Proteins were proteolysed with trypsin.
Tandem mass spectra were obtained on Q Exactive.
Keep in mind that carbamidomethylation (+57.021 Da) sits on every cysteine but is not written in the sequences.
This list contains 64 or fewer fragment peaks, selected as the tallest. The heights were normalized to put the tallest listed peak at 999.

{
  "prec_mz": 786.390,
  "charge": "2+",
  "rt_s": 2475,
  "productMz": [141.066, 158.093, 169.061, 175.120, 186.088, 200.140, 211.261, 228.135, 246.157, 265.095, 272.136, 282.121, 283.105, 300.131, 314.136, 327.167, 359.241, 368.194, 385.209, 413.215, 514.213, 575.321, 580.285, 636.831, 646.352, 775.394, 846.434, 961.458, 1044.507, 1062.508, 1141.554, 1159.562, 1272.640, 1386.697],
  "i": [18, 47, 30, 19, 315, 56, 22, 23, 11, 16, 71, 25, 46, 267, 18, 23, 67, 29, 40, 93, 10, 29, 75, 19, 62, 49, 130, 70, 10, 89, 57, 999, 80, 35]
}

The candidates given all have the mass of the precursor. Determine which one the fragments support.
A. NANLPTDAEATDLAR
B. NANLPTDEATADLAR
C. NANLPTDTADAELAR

NANLPTDAEATDLAR, choice A. Matched b and y ions per candidate: 17 for A, 15 for B and 14 for C.

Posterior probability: 99%
Fragment assignments:
mz,ion
1159.562,y11
186.088,b2
300.131,b3
846.434,y8
413.215,b4
1062.508,y10
1272.640,y12
580.285,y11 2+
272.136,a3
961.458,y9
359.241,y3
646.352,y6
1141.554,y11-H2O
200.140,internal-NL-CO
775.394,y7
158.093,a2
283.105,b3-NH3
1386.697,y13
169.061,b2-NH3
575.321,y5
282.121,b3-H2O
228.135,internal-NL
175.120,y1
636.831,y12 2+
314.136,internal-PTD
246.157,y2
514.213,internal-PTDAE
1044.507,y10-H2O